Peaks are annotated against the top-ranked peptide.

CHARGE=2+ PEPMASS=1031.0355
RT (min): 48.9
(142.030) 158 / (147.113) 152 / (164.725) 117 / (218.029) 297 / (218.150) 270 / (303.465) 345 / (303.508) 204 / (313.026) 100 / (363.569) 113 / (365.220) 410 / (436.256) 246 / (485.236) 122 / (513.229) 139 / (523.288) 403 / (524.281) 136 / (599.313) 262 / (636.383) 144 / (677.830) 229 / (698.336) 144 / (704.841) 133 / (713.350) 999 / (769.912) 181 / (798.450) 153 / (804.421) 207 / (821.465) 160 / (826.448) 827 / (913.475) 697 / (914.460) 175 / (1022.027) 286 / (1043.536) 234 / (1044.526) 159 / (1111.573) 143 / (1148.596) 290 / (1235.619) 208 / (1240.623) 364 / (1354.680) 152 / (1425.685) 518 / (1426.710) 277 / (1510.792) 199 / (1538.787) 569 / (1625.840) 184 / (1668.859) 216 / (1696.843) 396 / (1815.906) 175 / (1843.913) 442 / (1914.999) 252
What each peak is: 147.113 is y1; 218.150 is y2; 365.220 is y3; 436.256 is y4; 523.288 is y5; 636.383 is y6; 821.465 is y8; 1148.596 is y11; 1235.619 is y12; 599.313 is b5; 713.350 is b6; 826.448 is b7; 913.475 is b8; 1111.573 is b10; 1240.623 is b11; 1354.680 is b12; 677.830 is b12 2+; 1425.685 is b13; 1538.787 is b14; 1625.840 is b15; 1696.843 is b16; 1843.913 is b17; 804.421 is y8-NH3; 1815.906 is y17-H2O; 704.841 is b13-NH3 2+; 798.450 is a7; 1510.792 is a14; 1668.859 is a16; 1022.027 is p-H2O 2+; 513.229 is internal-PTENA
Shortlist:
#1 AREIENISPTENAISAFAK [99%]
Modifications: none
Calculated mass: 2060.0538 Da
Bonds covered: 13 of 18
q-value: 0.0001
From protein: FI07923p (Karybeta3, Q9VN44)
Location: 961-979
Precursor neutral mass: 2060.056 Da
Stretches of unproven order: A1-E5, P9-T10

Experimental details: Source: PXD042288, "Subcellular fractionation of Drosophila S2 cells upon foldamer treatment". Taxonomy: Drosophila melanogaster. Protease used: trypsin. Setup: Q Exactive HF, HCD.